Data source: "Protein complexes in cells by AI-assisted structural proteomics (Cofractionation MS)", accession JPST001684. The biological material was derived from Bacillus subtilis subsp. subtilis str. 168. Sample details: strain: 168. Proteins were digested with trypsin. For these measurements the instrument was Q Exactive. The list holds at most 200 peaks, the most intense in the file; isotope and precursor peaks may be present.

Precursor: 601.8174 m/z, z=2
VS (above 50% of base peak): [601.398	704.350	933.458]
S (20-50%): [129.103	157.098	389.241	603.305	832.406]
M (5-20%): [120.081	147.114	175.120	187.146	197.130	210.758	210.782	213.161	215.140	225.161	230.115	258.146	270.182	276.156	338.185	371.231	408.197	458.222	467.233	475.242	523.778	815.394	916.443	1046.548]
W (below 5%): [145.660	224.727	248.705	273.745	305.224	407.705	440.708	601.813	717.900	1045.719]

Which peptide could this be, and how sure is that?
GVITQTGAHYR
How sure: very strong

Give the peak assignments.
933.458 is y8, 704.350 is y6, 129.103 is a2, 832.406 is y7, 157.098 is b2, 467.233 is y8^2, 215.140 is internal IT, 213.161 is internal VI, 408.197 is y7-NH3^2, 270.182 is b3, 175.120 is y1, 1046.548 is y9, 230.115 is internal TQ, 475.242 is y3, 338.185 is y2, 523.778 is y9^2, 371.231 is b4, 458.222 is y3-NH3, 815.394 is y7-NH3, 916.443 is y8-NH3, 197.130 is internal IT-H2O, 187.146 is internal IT-CO, 407.705 is y7-H2O^2

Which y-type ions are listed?
y1, y2, y3, y6, y7, y8 and y9.

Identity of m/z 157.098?
At m/z 157.098: b2, corresponding to the first 2 residues (GV), charge 1+.

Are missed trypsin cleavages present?
No site was missed.

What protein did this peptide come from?
tRNA uridine 5-carboxymethylaminomethyl modification enzyme MnmG (mnmG, P25812), residues 138 to 148.